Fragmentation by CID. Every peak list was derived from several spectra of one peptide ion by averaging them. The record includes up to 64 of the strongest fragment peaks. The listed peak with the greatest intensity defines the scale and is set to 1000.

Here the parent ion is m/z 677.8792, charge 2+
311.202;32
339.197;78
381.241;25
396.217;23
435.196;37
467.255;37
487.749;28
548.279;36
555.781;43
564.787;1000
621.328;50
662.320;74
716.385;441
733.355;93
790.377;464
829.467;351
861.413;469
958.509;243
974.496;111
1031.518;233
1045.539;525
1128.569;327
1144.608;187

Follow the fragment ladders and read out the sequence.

Given a precursor m/z of 677.8792 and a charge of 2+, the neutral mass equals 1353.744 Da.

y series, C-terminal end first, starting from the mass of water plus a proton (19.018):
y(n) 435.196: +416.178 = a stretch that the mass alone does not identify
y(n) 548.279: +113.083 = L/I
y(n) 662.320: +114.041 = N
y(n) 733.355: +71.035 = A
y(n) 790.377: +57.022 = G
y(n) 861.413: +71.036 = A
y(n) 974.496: +113.083 = L/I
y(n) 1031.518: +57.022 = G
y(n) 1128.569: +97.051 = P
MH+ - last y ion: 226.18 = tentatively L/I + L/I

Combined: [gap 226.18]PGLAGANL[gap 416.178]. These steps give only the mass of each gap. Leu and Ile weigh the same, so both are written L.

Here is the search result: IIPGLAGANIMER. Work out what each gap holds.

226.18 = II (calculated 226.168)
416.178 = MER (calculated 416.184)
Whole peptide: calculated 1353.744 Da, measured 1353.744.

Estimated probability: 99%
Peak identities: int(PGLA) 339.197 | b4 381.241 | int(PGLAG) 396.217 | y3 435.196 | int(PGLAGA) 467.255 | y9(2+) 487.749 | y4 548.279 | y11-H2O(2+) 555.781 | y11(2+) 564.787 | y12(2+) 621.328 | y5 662.320 | y6 733.355 | y7 790.377 | y8 861.413 | y9 974.496 | y10 1031.518 | y11 1128.569